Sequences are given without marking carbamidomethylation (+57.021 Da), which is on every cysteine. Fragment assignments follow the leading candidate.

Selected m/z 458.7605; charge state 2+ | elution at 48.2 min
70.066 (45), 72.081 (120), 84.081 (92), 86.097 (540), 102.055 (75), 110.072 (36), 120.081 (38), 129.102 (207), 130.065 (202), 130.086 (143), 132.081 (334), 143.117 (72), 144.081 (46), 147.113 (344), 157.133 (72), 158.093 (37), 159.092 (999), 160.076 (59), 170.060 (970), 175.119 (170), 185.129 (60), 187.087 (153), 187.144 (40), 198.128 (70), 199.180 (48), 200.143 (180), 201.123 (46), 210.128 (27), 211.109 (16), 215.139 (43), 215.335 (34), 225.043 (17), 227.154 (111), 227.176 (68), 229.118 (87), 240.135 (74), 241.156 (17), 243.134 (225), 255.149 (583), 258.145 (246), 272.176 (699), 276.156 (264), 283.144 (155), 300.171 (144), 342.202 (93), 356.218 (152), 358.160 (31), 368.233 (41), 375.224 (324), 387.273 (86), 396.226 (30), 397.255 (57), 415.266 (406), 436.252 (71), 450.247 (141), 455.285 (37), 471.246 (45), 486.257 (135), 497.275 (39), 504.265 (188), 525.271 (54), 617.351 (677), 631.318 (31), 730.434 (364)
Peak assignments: y1 at 147.113, y2 at 276.156, y3 at 375.224, y4 at 504.265, y5 at 617.351, y6 at 730.434, b2 at 300.171, y1-H2O at 129.102, y1-NH3 at 130.086, y2-H2O at 258.145, y4-H2O at 486.257, a2 at 272.176, p-NH3²⁺ at 450.247, int. LL-CO at 199.180, int. EV-CO at 201.123, int. EV-H2O at 211.109, int. LE-CO at 215.139, int. LL at 227.176, int. EV at 229.118, int. LE at 243.134, int. LEV at 342.202, int. LLE at 356.218, int. EVE at 358.160, int. LLEV at 455.285, int. LEVE at 471.246, Imm-V at 72.081, Imm-K-NH3 at 84.081, Imm-L/I at 86.097, Imm-E at 102.055, Imm-W at 159.092
Interpretation: WLLEVEK
ID confidence: 0.99
Modifications: none | Theoretical neutral mass: 915.5066 Da | Mass error: -0.1 ppm | Intensity explained: 60% | Backbone bonds with an ion: 6 of 6 | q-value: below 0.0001 | Organism: Frankia alni | Order not fixed by the main ion series: none

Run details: Organism: Frankia alni ACN14a. Proteomic profiling of the nitrogen-fixing actinobacterium Frankia alni ACN14a to define proteins involved in its molecular dialogue with its actinorhizal plant host. Digested with trypsin. Source instrument: Q Exactive.